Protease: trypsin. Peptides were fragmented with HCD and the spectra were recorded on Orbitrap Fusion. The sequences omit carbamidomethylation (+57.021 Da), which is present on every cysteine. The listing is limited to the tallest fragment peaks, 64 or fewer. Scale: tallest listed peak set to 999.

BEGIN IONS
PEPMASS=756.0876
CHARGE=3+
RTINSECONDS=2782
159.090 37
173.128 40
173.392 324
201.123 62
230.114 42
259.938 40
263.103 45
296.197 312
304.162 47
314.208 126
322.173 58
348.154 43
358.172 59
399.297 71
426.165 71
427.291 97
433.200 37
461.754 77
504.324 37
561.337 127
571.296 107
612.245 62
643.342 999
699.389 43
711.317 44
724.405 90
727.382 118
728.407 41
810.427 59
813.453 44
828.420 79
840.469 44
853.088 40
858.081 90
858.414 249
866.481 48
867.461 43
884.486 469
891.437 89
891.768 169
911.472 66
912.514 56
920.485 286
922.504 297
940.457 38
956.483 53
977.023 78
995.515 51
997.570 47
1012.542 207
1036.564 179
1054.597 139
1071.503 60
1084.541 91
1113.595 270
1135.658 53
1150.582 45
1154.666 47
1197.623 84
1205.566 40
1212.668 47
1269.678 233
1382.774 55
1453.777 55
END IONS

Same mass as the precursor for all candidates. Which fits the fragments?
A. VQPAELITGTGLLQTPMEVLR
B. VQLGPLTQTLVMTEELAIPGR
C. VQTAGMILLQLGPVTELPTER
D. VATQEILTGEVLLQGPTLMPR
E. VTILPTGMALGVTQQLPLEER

Answer: E (VTILPTGMALGVTQQLPLEER). Matching b and y ions: 0 for A, 2 for B, 1 for C, 1 for D and 18 for E.

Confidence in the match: near certain
Assignments: [(643.342, "y5+"), (884.486, "b9+"), (296.197, "b3-H2O+"), (920.485, "y17++"), (1113.595, "y9+"), (1269.678, "y11+"), (1012.542, "y8+"), (1054.597, "b11+"), (314.208, "b3+"), (427.291, "b4+"), (977.023, "y18++"), (399.297, "a4+"), (911.472, "y17-H2O++"), (201.123, "b2+"), (358.172, "int. TQQ"), (322.173, "y5++"), (1382.774, "b14+"), (1135.658, "b12-H2O+"), (995.515, "y8-NH3+"), (866.481, "b9-H2O+"), (1212.668, "y10+"), (997.570, "b10+"), (304.162, "y2+"), (813.453, "b8+"), (867.461, "y7-NH3+"), (230.114, "int. TQ"), (173.128, "a2+"), (433.200, "y3+")]